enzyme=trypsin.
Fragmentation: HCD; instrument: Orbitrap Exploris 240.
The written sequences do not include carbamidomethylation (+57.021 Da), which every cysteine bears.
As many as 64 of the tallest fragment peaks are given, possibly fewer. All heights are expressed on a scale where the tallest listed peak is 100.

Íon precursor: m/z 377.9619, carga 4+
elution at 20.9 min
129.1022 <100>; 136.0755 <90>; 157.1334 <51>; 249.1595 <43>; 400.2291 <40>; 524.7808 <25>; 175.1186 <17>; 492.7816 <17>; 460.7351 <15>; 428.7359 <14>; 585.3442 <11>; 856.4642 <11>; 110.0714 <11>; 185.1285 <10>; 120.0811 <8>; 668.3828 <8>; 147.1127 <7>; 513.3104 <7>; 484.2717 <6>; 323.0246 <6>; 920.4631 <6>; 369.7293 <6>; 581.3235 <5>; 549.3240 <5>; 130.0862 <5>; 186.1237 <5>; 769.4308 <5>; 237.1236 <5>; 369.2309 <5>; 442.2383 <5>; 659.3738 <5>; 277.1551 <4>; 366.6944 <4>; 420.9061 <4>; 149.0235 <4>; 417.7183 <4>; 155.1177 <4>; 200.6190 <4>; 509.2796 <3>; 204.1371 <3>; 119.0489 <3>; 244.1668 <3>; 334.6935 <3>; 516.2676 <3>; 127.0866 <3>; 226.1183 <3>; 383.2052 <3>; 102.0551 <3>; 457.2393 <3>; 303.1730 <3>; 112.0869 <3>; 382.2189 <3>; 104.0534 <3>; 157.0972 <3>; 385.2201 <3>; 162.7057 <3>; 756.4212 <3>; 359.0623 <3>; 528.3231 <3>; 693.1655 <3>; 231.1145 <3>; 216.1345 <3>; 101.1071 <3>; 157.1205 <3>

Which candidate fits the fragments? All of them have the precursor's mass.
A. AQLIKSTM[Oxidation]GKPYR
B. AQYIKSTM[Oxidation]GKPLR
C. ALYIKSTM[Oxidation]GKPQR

Answer: C, ALYIKSTM[Oxidation]GKPQR. b and y ion matches: 1 for A, 1 for B and 13 for C.

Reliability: 99%
Explained peaks:
* 175.1186 = y1
* 303.1730 = y2
* 400.2291 = y3
* 200.6190 = y3(2+)
* 528.3231 = y4
* 585.3442 = y5
* 366.6944 = y6(2+)
* 920.4631 = y8
* 460.7351 = y8(2+)
* 524.7808 = y9(2+)
* 581.3235 = y10(2+)
* 442.2383 = y11(3+)
* 185.1285 = b2
* 382.2189 = y3-H2O
* 383.2052 = y3-NH3
* 668.3828 = y6-CH4SO
* 334.6935 = y6-CH4SO(2+)
* 769.4308 = y7-CH4SO
* 856.4642 = y8-CH4SO
* 428.7359 = y8-CH4SO(2+)
* 492.7816 = y9-CH4SO(2+)
* 516.2676 = y9-NH3(2+)
* 549.3240 = y10-CH4SO(2+)
* 659.3738 = b6-NH3
* 157.1334 = a2
* 186.1237 = int. GK
* 216.1345 = int. KS
* 226.1183 = int. PQ
* 249.1595 = int. LY-CO
* 277.1551 = int. LY
* 101.1071 = imm(K)
* 104.0534 = imm(M)
* 112.0869 = imm(R-NH3)
* 136.0755 = imm(Y)